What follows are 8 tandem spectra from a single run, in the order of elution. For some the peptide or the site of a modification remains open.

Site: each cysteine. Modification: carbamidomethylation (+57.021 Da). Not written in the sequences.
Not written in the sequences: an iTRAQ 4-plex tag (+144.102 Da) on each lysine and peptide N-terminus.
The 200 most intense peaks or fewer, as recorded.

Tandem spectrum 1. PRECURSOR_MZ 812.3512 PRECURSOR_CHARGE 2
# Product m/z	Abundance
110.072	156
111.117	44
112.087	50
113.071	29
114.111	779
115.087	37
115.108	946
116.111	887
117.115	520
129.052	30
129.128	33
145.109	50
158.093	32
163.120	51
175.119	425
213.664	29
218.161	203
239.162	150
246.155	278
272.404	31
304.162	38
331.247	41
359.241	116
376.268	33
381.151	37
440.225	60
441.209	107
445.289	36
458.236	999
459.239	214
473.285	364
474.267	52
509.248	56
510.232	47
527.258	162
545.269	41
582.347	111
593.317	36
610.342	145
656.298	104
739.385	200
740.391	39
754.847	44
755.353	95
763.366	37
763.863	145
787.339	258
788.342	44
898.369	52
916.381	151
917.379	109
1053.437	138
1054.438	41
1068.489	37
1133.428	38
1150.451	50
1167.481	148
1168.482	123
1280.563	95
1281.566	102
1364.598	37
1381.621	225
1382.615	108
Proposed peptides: unassigned

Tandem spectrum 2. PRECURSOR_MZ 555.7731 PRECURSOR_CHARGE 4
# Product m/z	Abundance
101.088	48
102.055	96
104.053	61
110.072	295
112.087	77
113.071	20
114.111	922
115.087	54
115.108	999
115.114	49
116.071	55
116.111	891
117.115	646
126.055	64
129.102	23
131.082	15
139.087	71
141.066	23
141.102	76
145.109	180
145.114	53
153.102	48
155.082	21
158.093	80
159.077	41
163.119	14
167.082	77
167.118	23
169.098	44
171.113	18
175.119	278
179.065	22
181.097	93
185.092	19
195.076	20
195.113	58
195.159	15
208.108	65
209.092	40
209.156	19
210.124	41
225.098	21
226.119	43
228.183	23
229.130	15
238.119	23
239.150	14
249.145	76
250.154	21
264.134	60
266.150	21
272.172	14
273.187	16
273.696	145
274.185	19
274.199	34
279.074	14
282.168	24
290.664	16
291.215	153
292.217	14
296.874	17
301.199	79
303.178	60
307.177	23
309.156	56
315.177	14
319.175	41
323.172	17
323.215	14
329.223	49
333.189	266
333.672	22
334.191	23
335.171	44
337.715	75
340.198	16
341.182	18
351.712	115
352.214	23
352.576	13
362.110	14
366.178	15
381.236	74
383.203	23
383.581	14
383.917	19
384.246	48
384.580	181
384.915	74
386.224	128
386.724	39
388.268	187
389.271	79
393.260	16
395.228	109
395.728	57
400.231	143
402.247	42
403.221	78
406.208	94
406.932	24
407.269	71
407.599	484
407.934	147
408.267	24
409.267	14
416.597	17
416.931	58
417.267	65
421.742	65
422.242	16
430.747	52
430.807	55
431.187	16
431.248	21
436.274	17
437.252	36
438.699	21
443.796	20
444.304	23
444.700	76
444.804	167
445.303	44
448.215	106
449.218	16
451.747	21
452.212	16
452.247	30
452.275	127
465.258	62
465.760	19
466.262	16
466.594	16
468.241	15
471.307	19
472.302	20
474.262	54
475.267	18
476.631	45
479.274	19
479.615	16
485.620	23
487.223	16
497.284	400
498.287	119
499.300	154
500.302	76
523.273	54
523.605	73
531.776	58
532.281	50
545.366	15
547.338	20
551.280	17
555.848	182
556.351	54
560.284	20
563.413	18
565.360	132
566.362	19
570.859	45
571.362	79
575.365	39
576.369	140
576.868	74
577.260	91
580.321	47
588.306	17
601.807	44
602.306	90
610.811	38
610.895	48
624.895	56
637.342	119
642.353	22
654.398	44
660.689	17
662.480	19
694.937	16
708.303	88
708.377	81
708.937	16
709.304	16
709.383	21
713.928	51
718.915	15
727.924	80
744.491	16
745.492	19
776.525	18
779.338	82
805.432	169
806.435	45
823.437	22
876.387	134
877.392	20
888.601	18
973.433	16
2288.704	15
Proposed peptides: unidentified

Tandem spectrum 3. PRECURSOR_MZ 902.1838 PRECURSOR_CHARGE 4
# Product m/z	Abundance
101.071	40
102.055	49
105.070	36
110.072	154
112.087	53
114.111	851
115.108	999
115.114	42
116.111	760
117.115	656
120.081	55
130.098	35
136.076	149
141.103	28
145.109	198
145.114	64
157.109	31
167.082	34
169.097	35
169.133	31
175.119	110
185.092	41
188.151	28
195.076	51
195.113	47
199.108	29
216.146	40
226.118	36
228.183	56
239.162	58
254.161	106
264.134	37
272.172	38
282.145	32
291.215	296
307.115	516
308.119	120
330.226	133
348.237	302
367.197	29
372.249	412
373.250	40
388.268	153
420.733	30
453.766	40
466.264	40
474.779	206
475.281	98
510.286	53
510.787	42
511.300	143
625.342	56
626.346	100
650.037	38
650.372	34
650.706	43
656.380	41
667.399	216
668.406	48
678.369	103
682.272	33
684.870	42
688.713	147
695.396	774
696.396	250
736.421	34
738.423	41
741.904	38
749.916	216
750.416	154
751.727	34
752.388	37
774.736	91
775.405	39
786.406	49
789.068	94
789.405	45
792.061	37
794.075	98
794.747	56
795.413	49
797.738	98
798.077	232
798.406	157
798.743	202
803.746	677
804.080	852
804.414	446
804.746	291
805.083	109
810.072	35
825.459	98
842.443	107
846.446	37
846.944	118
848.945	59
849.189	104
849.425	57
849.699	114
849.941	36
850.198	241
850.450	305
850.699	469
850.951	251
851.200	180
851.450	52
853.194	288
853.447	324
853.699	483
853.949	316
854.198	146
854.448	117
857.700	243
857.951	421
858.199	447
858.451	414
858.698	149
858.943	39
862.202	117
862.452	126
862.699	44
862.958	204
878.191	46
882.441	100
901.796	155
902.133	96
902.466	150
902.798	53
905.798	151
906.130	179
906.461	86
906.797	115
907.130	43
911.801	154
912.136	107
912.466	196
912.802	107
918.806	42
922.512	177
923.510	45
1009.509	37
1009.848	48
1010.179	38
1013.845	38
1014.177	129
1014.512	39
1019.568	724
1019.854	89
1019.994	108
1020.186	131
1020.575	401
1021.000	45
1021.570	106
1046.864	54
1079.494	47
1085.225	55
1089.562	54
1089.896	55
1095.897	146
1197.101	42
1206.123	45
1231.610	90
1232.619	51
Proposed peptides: unidentified

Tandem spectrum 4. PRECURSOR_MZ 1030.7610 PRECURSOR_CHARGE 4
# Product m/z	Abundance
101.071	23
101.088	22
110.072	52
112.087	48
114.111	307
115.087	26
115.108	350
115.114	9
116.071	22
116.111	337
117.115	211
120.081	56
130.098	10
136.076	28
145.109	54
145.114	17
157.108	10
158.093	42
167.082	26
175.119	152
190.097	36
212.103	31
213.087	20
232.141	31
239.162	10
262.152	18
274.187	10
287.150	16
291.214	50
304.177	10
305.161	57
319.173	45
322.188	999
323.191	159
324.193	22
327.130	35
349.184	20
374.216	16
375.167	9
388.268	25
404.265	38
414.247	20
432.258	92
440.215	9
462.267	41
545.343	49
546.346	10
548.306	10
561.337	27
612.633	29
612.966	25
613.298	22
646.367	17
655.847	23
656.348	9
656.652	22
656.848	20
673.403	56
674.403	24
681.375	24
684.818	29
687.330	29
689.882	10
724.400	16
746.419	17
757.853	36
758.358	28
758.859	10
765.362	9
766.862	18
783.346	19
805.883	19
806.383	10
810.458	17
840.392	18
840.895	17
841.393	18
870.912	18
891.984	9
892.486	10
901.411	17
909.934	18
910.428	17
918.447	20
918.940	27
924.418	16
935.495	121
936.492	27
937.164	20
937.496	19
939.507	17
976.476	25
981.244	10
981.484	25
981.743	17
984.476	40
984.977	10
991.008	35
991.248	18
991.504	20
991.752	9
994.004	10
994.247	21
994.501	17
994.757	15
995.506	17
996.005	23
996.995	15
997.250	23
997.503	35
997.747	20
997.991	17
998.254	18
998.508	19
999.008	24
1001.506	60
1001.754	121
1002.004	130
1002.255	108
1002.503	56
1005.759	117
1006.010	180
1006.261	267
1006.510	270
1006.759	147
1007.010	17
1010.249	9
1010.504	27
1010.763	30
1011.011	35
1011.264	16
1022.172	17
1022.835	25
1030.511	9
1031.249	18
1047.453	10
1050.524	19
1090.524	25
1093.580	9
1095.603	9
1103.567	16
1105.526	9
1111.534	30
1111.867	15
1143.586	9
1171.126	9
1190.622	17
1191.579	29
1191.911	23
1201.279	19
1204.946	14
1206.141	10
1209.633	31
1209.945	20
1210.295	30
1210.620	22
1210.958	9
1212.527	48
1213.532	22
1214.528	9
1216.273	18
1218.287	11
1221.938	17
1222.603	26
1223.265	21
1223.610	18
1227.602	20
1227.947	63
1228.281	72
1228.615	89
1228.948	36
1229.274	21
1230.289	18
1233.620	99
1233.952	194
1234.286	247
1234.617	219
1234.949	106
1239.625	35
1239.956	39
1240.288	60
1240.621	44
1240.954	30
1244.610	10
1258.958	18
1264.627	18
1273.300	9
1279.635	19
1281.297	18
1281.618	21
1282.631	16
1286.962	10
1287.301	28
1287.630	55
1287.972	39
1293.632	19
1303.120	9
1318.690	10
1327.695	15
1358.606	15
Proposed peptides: no confident match

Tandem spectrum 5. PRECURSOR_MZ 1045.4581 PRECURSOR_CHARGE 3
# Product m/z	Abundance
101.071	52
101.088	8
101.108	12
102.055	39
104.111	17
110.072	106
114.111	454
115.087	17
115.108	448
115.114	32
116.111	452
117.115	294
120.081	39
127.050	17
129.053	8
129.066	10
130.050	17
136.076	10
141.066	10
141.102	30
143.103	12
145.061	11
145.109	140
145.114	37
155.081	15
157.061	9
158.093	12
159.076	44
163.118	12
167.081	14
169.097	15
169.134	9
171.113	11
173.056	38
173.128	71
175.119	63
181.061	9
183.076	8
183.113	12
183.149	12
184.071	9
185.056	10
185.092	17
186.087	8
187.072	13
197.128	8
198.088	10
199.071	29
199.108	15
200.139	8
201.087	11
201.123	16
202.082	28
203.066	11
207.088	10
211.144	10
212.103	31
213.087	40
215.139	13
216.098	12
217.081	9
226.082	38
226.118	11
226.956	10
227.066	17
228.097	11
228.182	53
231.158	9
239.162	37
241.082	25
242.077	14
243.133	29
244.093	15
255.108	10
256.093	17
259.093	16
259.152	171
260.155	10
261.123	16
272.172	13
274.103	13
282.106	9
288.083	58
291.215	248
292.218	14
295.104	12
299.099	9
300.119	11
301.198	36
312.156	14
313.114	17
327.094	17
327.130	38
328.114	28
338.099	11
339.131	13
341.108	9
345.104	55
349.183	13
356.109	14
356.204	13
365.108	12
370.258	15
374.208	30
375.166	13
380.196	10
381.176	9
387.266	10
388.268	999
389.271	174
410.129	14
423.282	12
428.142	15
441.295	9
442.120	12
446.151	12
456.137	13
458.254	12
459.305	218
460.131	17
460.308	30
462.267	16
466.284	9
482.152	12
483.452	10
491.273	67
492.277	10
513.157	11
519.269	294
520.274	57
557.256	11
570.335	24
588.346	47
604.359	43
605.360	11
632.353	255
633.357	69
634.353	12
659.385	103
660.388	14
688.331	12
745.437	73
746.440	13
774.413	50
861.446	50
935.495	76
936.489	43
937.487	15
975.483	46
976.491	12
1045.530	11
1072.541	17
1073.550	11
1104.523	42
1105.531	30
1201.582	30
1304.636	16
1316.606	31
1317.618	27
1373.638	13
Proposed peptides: none found

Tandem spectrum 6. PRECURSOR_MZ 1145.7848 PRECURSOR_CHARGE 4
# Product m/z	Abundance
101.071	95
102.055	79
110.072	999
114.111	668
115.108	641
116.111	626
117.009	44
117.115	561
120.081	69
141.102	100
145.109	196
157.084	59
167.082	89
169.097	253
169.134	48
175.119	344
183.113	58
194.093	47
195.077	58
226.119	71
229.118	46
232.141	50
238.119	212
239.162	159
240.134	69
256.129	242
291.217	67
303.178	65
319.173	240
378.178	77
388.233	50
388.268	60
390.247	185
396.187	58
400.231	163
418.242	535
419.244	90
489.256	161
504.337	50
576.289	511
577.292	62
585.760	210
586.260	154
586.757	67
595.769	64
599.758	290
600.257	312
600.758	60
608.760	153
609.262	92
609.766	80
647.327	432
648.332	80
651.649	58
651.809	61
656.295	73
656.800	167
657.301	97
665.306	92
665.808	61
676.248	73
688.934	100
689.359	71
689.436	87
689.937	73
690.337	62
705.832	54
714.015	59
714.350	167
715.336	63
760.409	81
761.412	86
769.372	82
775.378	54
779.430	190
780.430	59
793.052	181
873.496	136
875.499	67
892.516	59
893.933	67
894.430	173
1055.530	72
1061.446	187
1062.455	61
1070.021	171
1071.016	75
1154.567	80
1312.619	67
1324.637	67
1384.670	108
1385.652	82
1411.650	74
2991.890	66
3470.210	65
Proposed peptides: unassigned

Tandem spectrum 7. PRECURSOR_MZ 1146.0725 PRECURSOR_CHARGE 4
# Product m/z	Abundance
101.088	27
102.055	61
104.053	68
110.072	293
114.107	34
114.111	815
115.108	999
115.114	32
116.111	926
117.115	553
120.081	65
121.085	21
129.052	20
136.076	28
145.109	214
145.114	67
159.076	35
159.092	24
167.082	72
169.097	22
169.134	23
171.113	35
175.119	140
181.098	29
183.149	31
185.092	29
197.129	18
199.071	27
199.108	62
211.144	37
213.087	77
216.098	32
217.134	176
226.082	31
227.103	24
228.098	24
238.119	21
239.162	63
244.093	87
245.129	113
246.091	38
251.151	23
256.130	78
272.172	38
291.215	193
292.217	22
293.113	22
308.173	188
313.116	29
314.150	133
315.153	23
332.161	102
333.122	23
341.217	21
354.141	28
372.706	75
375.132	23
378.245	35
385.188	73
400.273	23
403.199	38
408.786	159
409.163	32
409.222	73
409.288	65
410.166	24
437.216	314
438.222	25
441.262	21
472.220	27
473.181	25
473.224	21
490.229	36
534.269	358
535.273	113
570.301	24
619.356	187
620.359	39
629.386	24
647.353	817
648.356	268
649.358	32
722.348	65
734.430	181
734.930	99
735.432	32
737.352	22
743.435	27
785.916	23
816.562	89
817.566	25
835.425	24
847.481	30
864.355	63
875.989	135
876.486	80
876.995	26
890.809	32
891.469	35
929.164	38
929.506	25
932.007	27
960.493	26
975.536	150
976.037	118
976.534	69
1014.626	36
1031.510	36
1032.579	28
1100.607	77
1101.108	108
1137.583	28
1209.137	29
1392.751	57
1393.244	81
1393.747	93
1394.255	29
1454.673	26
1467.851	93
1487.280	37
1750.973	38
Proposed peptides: not identified

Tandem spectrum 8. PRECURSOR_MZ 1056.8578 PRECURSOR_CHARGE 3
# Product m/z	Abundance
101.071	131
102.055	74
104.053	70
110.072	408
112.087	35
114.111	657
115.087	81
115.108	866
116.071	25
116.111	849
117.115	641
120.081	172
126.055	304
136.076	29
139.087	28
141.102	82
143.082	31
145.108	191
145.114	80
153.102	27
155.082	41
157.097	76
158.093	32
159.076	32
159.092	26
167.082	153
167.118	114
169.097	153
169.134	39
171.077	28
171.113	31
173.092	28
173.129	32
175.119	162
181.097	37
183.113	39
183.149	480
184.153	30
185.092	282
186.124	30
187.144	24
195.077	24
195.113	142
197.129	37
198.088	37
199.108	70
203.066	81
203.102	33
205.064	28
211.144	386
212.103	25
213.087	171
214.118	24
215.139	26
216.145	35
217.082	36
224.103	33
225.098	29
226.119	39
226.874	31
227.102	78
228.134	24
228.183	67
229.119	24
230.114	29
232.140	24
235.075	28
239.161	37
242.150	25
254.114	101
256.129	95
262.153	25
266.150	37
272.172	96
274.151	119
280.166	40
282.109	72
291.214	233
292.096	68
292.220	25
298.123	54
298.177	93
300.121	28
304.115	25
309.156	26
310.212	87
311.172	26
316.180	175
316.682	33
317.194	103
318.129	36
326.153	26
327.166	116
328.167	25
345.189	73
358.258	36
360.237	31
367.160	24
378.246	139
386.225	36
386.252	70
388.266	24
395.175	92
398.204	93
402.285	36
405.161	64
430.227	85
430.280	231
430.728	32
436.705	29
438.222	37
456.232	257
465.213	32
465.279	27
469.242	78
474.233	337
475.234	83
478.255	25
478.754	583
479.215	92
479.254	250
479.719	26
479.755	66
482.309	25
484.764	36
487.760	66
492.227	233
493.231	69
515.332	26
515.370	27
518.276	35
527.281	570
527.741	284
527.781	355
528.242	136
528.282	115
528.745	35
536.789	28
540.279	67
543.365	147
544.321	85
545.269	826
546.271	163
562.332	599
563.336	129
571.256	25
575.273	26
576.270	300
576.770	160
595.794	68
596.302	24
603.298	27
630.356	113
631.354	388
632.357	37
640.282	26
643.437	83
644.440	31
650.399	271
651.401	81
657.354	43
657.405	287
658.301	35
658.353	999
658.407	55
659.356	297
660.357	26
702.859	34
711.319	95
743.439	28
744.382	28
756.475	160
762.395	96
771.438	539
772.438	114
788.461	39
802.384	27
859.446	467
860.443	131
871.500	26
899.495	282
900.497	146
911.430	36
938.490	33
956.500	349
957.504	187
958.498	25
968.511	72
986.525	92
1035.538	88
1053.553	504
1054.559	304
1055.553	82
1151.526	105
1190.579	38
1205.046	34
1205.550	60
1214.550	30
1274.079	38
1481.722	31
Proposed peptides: not identified

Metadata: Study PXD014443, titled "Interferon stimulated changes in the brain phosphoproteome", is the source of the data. The sample is from Mus musculus. Recorded for this sample: material: primary astrocytes; extract: singly phosphorylated peptides; fraction: 2. Proteins were proteolysed with trypsin. The peptides were measured on Q Exactive.